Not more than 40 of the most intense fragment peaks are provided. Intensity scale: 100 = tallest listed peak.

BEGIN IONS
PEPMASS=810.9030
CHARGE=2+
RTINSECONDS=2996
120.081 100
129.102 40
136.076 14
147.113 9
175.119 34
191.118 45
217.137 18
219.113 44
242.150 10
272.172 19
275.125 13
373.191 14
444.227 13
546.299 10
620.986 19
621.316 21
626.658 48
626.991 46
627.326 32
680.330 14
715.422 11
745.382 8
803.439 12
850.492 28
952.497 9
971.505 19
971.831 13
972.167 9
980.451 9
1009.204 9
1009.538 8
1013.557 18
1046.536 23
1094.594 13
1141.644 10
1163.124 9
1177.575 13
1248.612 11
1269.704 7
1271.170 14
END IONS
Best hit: MLQAMGWKEGSGLGR, near certain, 99%
Mods: none; Precursor mass error: +0.1 ppm; Bonds covered: 7 of 14; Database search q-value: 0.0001; Species: Mus musculus; Precursor neutral mass: 1619.791 Da
Marked peaks: {"175.119": "y1", "546.299": "y6", "803.439": "y8", "1046.536": "y10", "1177.575": "y11", "1248.612": "y12", "745.382": "y14++", "373.191": "b3", "444.227": "b4", "971.505": "y9-H2O", "680.330": "y13-NH3++", "217.137": "a2"}

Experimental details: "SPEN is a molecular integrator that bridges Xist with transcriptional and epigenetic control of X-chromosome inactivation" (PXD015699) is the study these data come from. The biological material was derived from Mus musculus. Experimental condition: material: nuclear extract; extract: GFP-trap immunoprecipitate. The protease used was trypsin. Acquired on Q Exactive HF-X with HCD.